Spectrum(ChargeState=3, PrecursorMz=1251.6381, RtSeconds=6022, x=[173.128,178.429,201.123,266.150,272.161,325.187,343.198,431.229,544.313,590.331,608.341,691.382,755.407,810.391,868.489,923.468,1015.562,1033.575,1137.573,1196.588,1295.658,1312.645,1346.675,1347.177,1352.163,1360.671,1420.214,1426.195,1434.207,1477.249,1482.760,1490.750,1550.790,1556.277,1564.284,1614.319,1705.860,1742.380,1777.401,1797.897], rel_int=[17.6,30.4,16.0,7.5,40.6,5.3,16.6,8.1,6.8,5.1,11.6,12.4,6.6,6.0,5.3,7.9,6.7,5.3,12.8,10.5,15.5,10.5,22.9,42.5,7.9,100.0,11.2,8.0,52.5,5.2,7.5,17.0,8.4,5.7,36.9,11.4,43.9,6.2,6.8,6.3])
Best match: TVAAPSVFIFPPS[+27.9949]DEQLKSGTASVVC[+57.0215]LLNNFYPR
Confidence in the match: speculative, 30%
Peak labels: [(173.128, "a2"), (201.123, "b2"), (272.161, "b3"), (325.187, "b4-H2O"), (343.198, "b4"), (431.229, "int PSVF"), (544.313, "int PSVFI"), (608.341, "b7-H2O"), (691.382, "int PSVFIF"), (755.407, "b8-H2O"), (810.391, "y6"), (868.489, "b9-H2O"), (923.468, "y7"), (1015.562, "b10-H2O"), (1033.575, "b10"), (1196.588, "y9"), (1295.658, "y10"), (1352.163, "y24-NH3²⁺"), (1360.671, "y24²⁺"), (1434.207, "y25²⁺"), (1490.750, "y26²⁺"), (1564.284, "y27²⁺"), (1705.860, "y30²⁺"), (1797.897, "y16")]

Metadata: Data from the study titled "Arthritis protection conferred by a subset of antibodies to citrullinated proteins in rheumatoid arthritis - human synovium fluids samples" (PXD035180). The sample is from Homo sapiens. Sample details: material: synovial fluid, immunoprecipitated; clinical group: rheumatoid arthritis. Proteolysis: trypsin. The spectra come from Orbitrap Fusion Lumos, and fragmentation was by HCD.